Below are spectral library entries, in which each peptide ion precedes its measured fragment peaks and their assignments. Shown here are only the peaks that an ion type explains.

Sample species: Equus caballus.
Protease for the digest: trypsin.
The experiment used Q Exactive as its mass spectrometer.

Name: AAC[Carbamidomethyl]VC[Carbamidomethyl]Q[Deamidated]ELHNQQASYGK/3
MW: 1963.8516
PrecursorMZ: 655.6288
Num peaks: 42
101.072 56 imm(Q)
102.056 29 imm(E)
110.072 251 imm(H)
115.087 470 a2
129.103 267 y1-H2O
130.087 126 y1-NH3
133.044 999 imm(C(cam))
136.076 242 imm(Y)
143.082 222 b2
147.113 180 y1
186.125 129 y2-H2O
204.081 40 AC[Carbamidomethyl]-CO internal
204.135 396 y2
232.076 100 AC[Carbamidomethyl] internal
232.112 573 C[Carbamidomethyl]V-CO internal
243.110 26 NQ internal
251.152 35 LH internal
252.110 47 HN internal
260.107 148 C[Carbamidomethyl]V internal
262.086 50 C[Carbamidomethyl]Q[Deamidated]-CO internal
275.118 40 a3
290.082 104 C[Carbamidomethyl]Q[Deamidated] internal
303.113 268 b3
367.199 147 y3
419.124 107 C[Carbamidomethyl]Q[Deamidated]E internal
454.231 157 y4
508.229 39 HNQQ internal
516.749 73 y9 2+
525.269 87 y5
636.301 31 y6-NH3
653.327 43 y6
764.360 30 y7-NH3
773.843 27 y13-NH3 2+
774.340 33 y13-NH3 2+ iso1
781.387 27 y7
782.346 81 y13 2+
831.887 29 y14 2+
878.401 30 y8-NH3
895.429 116 y8
1032.491 110 y9
1145.576 48 y10
1274.617 30 y11
Estimated confidence: very likely, 95%

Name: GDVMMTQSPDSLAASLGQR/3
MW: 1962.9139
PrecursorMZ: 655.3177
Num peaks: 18
101.072 225 imm(Q)
158.093 93 y1-NH3
175.120 377 y1
212.104 57 AAS-H2O internal
230.114 77 AAS internal
282.110 345 SPD-H2O internal
300.120 231 SPD internal
303.178 57 y2
343.175 101 y3-NH3
360.200 467 y3
473.285 286 y4
560.317 711 y5
613.343 70 y6-H2O
631.354 914 y6
684.379 62 y7-H2O
702.392 999 y7
815.476 87 y8
902.509 90 y9
Estimated confidence: near certain, 99%